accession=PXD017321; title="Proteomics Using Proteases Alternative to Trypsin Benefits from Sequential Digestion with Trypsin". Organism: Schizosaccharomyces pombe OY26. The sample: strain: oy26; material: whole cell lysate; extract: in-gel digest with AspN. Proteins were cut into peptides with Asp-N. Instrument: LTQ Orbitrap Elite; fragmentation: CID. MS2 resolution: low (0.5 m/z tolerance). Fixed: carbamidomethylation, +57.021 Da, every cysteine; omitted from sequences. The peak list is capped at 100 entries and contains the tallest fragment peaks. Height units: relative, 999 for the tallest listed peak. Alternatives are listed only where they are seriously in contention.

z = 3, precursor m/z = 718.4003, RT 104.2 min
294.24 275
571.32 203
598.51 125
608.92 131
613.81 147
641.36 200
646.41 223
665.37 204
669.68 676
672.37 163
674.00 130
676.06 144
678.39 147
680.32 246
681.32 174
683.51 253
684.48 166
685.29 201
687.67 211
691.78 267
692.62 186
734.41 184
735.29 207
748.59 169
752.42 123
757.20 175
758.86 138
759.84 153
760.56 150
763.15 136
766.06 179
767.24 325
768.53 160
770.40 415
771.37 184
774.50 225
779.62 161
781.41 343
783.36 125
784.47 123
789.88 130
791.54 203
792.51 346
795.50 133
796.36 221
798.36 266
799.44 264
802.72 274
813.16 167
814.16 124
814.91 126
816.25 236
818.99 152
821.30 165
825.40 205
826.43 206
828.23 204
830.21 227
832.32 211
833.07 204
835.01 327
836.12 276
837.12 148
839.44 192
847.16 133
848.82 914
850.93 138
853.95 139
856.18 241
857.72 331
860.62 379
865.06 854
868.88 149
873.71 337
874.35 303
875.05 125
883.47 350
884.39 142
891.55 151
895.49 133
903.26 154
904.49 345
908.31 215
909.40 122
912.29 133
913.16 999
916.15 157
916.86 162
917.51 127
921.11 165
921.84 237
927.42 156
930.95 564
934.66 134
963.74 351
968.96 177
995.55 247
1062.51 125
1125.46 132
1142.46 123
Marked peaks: y2 (294.24), y5 (641.36), y6 (770.40), y7 (883.47), y10²⁺ (613.81), y11²⁺ (678.39), y14²⁺ (848.82), y16²⁺ (968.96), b5 (571.32), b6 (685.29), b7 (798.36), b8 (927.42), b10 (1142.46), b13²⁺ (757.20), b15²⁺ (873.71), b16²⁺ (930.95), b7-NH3 (781.41), b15-H2O²⁺ (865.06), y6+i (771.37), y7+i (884.39)
Suggested sequence: DTIKLNLETNKIESFIKF
Est. probability: 0.99
PTMs: none
Chemical formula: C99H161N23O30
Calculated monoisotopic mass: 2152.1780 Da
Intensity explained: 27%
Bonds covered: 12 of 17
Order not fixed by the main ion series: D1-T2, I3-K4, T9-N10, S14-F15, K17-F18